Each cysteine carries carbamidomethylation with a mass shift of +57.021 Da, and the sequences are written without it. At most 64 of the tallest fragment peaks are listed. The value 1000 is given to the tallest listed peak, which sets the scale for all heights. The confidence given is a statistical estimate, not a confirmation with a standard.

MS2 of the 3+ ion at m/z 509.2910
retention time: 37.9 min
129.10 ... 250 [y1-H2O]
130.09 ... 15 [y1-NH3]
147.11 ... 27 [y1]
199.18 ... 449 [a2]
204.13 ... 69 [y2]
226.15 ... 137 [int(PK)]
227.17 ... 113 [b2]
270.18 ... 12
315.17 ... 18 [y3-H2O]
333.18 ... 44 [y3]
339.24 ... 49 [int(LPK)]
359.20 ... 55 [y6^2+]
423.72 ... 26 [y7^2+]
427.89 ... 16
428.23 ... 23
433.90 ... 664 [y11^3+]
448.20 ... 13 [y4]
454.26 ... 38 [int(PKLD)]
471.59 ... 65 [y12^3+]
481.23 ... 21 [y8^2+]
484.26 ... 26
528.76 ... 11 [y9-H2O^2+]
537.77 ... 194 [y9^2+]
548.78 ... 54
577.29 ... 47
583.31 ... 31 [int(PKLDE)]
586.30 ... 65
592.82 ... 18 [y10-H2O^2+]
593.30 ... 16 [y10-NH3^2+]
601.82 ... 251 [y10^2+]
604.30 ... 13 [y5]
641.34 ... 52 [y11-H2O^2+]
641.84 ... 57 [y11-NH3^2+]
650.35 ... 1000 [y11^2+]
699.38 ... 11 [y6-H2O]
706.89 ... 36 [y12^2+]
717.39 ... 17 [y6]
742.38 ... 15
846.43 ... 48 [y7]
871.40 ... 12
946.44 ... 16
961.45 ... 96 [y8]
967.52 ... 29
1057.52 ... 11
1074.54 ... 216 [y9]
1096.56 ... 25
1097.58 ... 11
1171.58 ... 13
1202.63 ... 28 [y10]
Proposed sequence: LLPKLDELRDEGK (0.99)
Monoisotopic mass: 1524.8512 Da
Precursor error: +0.0 ppm
Measured neutral mass: 1524.851 Da
Order taken from the database: none

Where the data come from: Derived from Homo sapiens. Precursor fragmentation: HCD.